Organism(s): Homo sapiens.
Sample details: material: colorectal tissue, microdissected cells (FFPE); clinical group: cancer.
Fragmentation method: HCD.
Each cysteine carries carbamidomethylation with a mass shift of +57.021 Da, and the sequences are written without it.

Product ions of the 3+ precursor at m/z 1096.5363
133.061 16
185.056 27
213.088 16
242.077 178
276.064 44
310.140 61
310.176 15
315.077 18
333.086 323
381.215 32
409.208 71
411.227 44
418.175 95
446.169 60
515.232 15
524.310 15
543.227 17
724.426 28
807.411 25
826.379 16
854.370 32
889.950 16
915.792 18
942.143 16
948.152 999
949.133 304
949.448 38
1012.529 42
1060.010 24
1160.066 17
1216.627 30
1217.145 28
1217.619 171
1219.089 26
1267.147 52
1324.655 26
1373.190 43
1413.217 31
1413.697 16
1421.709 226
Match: DCGLPPDVPNAQPALEGRTSFPEDTVITYK, probability 0.90
Elemental formula: C144H223N37O49S
Monoisotopic mass: 3286.5816 Da
Explained intensity: 45%
Backbone bonds with an ion: 13 of 29
Precursor neutral mass: 3286.587 Da
Assigned peaks: 310.176 = y2+, 411.227 = y3+, 524.310 = y4+, 724.426 = y6+, 807.411 = y14++, 1012.529 = y18++, 1217.619 = y22++, 1267.147 = y23++, 1324.655 = y24++, 1373.190 = y25++, 1421.709 = y26++, 276.064 = b2+, 333.086 = b3+, 446.169 = b4+, 543.227 = b5+, 854.370 = b8+, 1160.066 = y21-H2O++, 1413.217 = y26-NH3++, 315.077 = b3-H2O+, 418.175 = a4+, 515.232 = a5+, 826.379 = a8+, 310.140 = internal PPD, 409.208 = internal PPDV